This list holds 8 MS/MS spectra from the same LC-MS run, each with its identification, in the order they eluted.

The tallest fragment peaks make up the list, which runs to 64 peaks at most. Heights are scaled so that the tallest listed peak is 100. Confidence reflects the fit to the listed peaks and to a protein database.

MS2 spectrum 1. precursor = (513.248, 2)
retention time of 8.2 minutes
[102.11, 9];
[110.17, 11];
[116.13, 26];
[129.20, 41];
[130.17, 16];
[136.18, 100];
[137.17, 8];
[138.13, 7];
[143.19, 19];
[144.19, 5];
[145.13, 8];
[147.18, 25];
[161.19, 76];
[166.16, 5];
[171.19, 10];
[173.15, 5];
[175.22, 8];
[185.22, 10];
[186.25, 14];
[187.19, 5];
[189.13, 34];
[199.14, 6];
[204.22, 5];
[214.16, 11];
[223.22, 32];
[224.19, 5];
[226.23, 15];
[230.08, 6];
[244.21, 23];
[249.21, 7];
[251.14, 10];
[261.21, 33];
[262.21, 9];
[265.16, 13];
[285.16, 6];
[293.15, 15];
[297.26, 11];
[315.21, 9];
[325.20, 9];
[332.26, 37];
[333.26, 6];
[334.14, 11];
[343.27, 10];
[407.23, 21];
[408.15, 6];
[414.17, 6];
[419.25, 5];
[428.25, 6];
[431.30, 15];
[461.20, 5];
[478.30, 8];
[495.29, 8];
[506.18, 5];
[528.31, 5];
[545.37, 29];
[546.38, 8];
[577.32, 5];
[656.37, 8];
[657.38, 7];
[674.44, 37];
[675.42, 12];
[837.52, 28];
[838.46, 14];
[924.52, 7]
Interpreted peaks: 147.18 [y(1) +K] | 261.21 [y(2) +N] | 332.26 [y(3) +A] | 431.30 [y(4) +V] | 545.37 [y(5) +N] | 674.44 [y(6) +E] | 837.52 [y(7) +Y] | 419.25 [y(7)^2] | 924.52 [y(8) +S] | 189.13 [b(2) +TS] | 129.20 [y(1)-H2O] | 244.21 [y(2)-NH3] | 315.21 [y(3)-NH3] | 528.31 [y(5)-NH3] | 656.37 [y(6)-H2O] | 171.19 [b(2)-H2O] | 334.14 [b(3)-H2O] | 577.32 [b(5)-H2O] | 161.19 [a(2)] | 136.18 [Y immonium] | 546.38 [y(5) M+1] | 675.42 [y(6) M+1] | 838.46 [y(7) M+1]
Call: TSYENVANK, probability 99%
Elemental formula: C43H68N12O17
Explained intensity: 59%
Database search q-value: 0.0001
Observed mass: 1024.481 Da
Residues whose order the peaks leave open: none

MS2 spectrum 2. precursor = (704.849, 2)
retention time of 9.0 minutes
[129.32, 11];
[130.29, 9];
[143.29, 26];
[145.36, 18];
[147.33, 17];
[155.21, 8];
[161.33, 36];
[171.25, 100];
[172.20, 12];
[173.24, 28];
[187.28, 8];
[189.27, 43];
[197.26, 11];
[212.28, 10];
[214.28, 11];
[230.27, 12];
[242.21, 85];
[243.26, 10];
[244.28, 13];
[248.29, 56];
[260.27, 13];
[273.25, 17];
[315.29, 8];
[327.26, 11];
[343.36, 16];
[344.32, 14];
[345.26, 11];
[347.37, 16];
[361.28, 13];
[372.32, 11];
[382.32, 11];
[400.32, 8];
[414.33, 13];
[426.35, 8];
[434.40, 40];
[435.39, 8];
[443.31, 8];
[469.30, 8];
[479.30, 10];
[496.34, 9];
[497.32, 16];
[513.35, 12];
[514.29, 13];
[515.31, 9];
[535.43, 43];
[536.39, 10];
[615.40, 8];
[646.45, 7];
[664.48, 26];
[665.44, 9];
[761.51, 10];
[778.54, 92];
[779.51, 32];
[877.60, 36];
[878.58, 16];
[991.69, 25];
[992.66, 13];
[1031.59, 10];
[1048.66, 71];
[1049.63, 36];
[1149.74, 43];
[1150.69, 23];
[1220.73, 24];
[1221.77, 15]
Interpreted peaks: 147.33 [y(1) +K] | 248.29 [y(2) +T] | 347.37 [y(3) +V] | 434.40 [y(4) +S] | 535.43 [y(5) +T] | 664.48 [y(6) +E] | 778.54 [y(7) +N] | 877.60 [y(8) +V] | 991.69 [y(9) +N] | 496.34 [y(9)^2] | 1048.66 [y(10) +G] | 1149.74 [y(11) +T] | 1220.73 [y(12) +A] | 189.27 [b(2) +ST] | 260.27 [b(3) +A] | 361.28 [b(4) +T] | 129.32 [y(1)-H2O] | 230.27 [y(2)-H2O] | 646.45 [y(6)-H2O] | 761.51 [y(7)-NH3] | 1031.59 [y(10)-NH3] | 171.25 [b(2)-H2O] | 242.21 [b(3)-H2O] | 343.36 [b(4)-H2O] | 400.32 [b(5)-H2O] | 514.29 [b(6)-H2O] | 161.33 [a(2)] | 435.39 [y(4) M+1] | 536.39 [y(5) M+1] | 665.44 [y(6) M+1] | 779.51 [y(7) M+1] | 878.58 [y(8) M+1] | 992.66 [y(9) M+1] | 1049.63 [y(10) M+1] | 1150.69 [y(11) M+1] | 1221.77 [y(12) M+1]
Call: STATGNVNETSVTK, probability 99%
Elemental formula: C56H97N17O25
Explained intensity: 75%
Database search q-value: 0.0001
Observed mass: 1407.683 Da
Residues whose order the peaks leave open: S1-T2

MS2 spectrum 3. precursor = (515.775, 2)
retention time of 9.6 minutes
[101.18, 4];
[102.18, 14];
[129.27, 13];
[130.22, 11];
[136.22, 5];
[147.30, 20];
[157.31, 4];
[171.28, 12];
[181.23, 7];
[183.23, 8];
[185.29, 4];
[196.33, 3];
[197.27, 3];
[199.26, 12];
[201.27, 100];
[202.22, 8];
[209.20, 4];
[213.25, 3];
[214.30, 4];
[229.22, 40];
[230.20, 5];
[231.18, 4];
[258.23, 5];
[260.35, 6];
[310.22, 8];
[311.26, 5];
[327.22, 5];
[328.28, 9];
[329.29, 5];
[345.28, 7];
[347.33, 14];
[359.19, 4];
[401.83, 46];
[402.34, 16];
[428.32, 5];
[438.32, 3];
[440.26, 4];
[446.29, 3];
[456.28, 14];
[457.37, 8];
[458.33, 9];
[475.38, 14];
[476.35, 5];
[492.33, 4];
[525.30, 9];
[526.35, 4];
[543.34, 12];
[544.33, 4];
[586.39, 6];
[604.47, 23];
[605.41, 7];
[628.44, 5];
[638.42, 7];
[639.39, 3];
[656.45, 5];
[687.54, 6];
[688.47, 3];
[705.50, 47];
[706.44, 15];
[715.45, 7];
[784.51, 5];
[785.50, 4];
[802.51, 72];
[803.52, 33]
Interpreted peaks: 147.30 [y(1) +K] | 260.35 [y(2) +L] | 347.33 [y(3) +S] | 475.38 [y(4) +Q] | 604.47 [y(5) +E] | 705.50 [y(6) +T] | 802.51 [y(7) +P] | 401.83 [y(7)^2] | 229.22 [b(2) +VE] | 129.27 [y(1)-H2O] | 458.33 [y(4)-NH3] | 586.39 [y(5)-H2O] | 687.54 [y(6)-H2O] | 784.51 [y(7)-H2O] | 201.27 [a(2)] | 656.45 [a(6)] | 476.35 [y(4) M+1] | 605.41 [y(5) M+1] | 706.44 [y(6) M+1] | 803.52 [y(7) M+1]
Call: VEPTEQSLK, probability 99%
Elemental formula: C44H75N11O17
Explained intensity: 64%
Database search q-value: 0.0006
Observed mass: 1029.535 Da
Residues whose order the peaks leave open: V1-E2

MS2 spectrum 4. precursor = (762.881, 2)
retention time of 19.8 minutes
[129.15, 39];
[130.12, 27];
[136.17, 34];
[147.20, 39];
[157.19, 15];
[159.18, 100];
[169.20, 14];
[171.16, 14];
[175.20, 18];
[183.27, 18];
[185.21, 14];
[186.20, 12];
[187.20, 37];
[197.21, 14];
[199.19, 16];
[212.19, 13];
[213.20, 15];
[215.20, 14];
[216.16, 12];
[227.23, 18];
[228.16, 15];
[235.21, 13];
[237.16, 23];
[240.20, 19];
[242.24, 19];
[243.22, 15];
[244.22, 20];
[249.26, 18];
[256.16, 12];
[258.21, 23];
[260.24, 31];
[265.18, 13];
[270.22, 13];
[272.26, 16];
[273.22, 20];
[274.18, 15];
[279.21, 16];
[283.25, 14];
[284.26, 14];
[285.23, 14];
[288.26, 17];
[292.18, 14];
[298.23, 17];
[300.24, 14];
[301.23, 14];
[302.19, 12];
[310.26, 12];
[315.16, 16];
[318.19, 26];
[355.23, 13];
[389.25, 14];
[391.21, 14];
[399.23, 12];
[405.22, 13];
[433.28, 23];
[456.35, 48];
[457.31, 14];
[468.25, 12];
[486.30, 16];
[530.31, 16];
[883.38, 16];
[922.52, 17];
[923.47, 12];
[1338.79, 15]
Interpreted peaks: 147.20 [y(1) +K] | 260.24 [y(2) +I] | 456.35 [y(4) +PV] | 922.52 [y(8)] | 1338.79 [y(12)] | 187.20 [b(2) +SV] | 274.18 [b(3) +S] | 389.25 [b(4) +D] | 129.15 [y(1)-H2O] | 242.24 [y(2)-H2O] | 169.20 [b(2)-H2O] | 256.16 [b(3)-H2O] | 486.30 [b(5)-H2O] | 159.18 [a(2)] | 457.31 [y(4) M+1] | 923.47 [y(8) M+1]
Call: SVSDDVEAHEPVIK, probability 99%
Elemental formula: C65H105N17O25
Explained intensity: 36%
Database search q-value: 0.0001
Observed mass: 1523.747 Da
Residues whose order the peaks leave open: S1-V2, D5-V6, E7-E10, P11-V12

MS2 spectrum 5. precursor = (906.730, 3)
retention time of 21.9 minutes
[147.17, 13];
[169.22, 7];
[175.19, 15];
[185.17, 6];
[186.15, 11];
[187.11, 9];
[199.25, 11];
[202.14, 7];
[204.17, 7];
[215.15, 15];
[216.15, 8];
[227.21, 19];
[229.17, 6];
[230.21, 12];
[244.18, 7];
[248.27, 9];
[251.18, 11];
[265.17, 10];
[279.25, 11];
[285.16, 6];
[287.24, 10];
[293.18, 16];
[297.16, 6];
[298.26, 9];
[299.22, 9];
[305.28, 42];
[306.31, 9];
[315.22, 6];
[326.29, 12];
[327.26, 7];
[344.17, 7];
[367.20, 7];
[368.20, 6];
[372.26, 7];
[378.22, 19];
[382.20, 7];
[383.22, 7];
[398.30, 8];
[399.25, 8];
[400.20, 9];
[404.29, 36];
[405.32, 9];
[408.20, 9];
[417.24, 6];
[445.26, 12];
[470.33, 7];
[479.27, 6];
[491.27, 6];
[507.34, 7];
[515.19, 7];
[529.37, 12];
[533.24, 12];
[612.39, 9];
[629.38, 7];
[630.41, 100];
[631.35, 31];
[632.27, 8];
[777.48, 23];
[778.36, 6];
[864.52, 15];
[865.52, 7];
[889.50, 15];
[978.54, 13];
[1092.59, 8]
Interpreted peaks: 147.17 [y(1) +K] | 248.27 [y(2) +T] | 305.28 [y(3) +G] | 404.29 [y(4) +V] | 533.24 [y(5) +E] | 630.41 [y(6) +P] | 777.48 [y(7) +F] | 864.52 [y(8) +S] | 978.54 [y(9) +N] | 1092.59 [y(10) +N] | 215.15 [b(2) +VD] | 378.22 [b(3) +Y] | 507.34 [b(4) +E] | 230.21 [y(2)-H2O] | 287.24 [y(3)-H2O] | 612.39 [y(6)-H2O] | 479.27 [a(4)] | 405.32 [y(4) M+1] | 631.35 [y(6) M+1] | 778.36 [y(7) M+1] | 865.52 [y(8) M+1]
Call: VDYEGQTSNSTNDNTNNSFPEVGTK, probability 99%
Elemental formula: C111H168N32O48
Explained intensity: 52%
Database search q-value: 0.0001
Observed mass: 2717.168 Da
Residues whose order the peaks leave open: V1-D2, G5-T15

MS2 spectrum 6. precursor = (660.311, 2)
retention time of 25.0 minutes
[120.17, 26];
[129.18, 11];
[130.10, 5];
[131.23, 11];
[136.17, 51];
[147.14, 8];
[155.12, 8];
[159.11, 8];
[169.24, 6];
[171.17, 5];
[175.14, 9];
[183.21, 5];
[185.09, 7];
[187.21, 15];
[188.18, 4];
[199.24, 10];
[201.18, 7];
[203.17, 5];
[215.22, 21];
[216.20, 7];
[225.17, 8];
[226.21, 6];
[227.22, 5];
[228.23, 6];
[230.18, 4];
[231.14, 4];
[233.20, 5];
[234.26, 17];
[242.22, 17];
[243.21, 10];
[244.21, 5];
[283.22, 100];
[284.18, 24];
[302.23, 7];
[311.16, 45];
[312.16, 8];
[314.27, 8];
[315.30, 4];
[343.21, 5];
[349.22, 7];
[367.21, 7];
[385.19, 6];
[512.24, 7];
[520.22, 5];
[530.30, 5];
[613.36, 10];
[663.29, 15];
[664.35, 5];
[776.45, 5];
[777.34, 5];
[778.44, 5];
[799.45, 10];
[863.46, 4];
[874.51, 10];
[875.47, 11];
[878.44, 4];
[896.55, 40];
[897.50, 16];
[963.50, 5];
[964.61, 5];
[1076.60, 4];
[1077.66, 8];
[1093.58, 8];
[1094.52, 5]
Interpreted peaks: 147.14 [y(1) +K] | 234.26 [y(2) +S] | 349.22 [y(3) +D] | 512.24 [y(4) +Y] | 613.36 [y(5) +T] | 799.45 [y(7) +GE] | 896.55 [y(8) +P] | 311.16 [b(2) +YF] | 129.18 [y(1)-H2O] | 878.44 [y(8)-H2O] | 283.22 [a(2)] | 120.17 [F immonium] | 897.50 [y(8) M+1]
Call: YFLPGETYDSK, probability 99%
Elemental formula: C62H86N12O20
Explained intensity: 41%
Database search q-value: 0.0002
Observed mass: 1318.607 Da
Residues whose order the peaks leave open: Y1-F2, G5-E6

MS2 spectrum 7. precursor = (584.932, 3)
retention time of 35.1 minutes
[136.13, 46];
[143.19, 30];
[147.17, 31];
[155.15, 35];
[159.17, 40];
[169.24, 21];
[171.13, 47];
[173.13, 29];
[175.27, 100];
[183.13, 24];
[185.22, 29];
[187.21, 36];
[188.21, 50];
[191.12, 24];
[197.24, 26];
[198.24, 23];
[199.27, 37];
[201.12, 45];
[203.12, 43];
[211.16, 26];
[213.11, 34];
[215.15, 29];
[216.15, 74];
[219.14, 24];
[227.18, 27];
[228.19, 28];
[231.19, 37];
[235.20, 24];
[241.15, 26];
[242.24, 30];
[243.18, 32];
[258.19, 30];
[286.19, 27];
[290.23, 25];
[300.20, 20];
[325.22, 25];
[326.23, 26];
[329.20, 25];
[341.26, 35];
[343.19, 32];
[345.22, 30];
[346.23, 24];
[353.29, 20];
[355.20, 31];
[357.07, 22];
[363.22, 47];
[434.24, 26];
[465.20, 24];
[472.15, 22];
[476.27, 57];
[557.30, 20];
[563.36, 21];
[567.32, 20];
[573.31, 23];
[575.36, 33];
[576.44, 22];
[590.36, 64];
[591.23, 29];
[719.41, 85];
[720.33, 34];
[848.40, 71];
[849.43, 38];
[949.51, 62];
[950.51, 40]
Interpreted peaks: 175.27 [y(1) +R] | 290.23 [y(2) +D] | 476.27 [y(3) +W] | 590.36 [y(4) +N] | 719.41 [y(5) +E] | 848.40 [y(6) +E] | 949.51 [y(7) +T] | 216.15 [b(2) +NT] | 363.22 [b(3) +F] | 434.24 [b(4) +A] | 563.36 [b(5) +E] | 345.22 [b(3)-H2O] | 188.21 [a(2)] | 573.31 [y(4)-NH3 or b(10)-H2O^2] | 159.17 [W immonium] | 591.23 [y(4) M+1] | 720.33 [y(5) M+1] | 849.43 [y(6) M+1] | 950.51 [y(7) M+1]
Call: NTFAEQLTEENWDR, probability 99%
Elemental formula: C75H109N21O28
Explained intensity: 41%
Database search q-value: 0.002
Observed mass: 1751.774 Da
Residues whose order the peaks leave open: N1-T2, Q6-L7

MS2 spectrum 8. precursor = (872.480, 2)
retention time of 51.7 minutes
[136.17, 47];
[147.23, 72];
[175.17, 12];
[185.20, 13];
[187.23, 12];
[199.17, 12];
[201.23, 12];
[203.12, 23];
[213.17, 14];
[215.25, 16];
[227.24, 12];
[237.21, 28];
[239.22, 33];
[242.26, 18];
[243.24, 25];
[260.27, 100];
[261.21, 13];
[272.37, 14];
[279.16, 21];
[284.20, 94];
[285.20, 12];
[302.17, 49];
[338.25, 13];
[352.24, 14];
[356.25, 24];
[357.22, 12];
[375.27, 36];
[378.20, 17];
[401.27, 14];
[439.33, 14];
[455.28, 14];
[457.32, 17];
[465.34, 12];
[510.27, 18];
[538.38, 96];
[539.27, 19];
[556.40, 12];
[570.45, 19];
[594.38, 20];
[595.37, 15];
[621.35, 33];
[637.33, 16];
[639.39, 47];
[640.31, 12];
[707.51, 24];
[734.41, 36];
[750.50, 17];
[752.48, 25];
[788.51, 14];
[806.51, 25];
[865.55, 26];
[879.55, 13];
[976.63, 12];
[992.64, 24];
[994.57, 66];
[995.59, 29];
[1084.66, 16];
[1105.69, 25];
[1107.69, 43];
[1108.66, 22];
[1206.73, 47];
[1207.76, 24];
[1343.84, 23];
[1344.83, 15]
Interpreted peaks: 147.23 [y(1) +K] | 260.27 [y(2) +I] | 375.27 [y(3) +D] | 538.38 [y(4) +Y] | 637.33 [y(5) +V] | 750.50 [y(6) +L] | 879.55 [y(7) +E] | 992.64 [y(8) +L] | 1105.69 [y(9) +I] | 1206.73 [y(10) +T] | 1343.84 [y(11) +H] | 203.12 [b(2) +DS] | 302.17 [b(3) +V] | 401.27 [b(4) +V] | 639.39 [b(6) +HT] | 752.48 [b(7) +I] | 865.55 [b(8) +L] | 994.57 [b(9) +E] | 1107.69 [b(10) +L] | 242.26 [y(2)-H2O] | 243.24 [y(2)-NH3] | 185.20 [b(2)-H2O] | 284.20 [b(3)-H2O] | 621.35 [b(6)-H2O] | 734.41 [b(7)-H2O] | 976.63 [b(9)-H2O] | 175.17 [a(2)] | 510.27 [a(5)] | 136.17 [Y immonium] | 539.27 [y(4) M+1] | 640.31 [b(6) M+1] | 995.59 [b(9) M+1] | 1108.66 [b(10) M+1] | 1207.76 [y(10) M+1] | 1344.83 [y(11) M+1]
Call: DSVVHTILELVYDIK, probability 99%
Elemental formula: C80H130N18O25
Explained intensity: 71%
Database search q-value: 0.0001
Observed mass: 1742.945 Da
Residues whose order the peaks leave open: D1-S2

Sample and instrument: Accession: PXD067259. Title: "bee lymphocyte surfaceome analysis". The sample was obtained from Apis mellifera. The study maps the cell surface proteome (surfaceome) of honey bee hemocytes to catalogue proteins that mediate immune cell interactions. Hemocytes were shaved with trypsin to release surface peptides, which were analysed by shotgun proteomics alongside transcriptomics. Experimental condition: material: hemocytes; extract: cell-surface tryptic shaving peptides. enzyme=trypsin. Note that the data were acquired on Orbitrap Exploris 240 with HCD fragmentation. Fragments were measured at unit resolution, so match them within 0.5 m/z.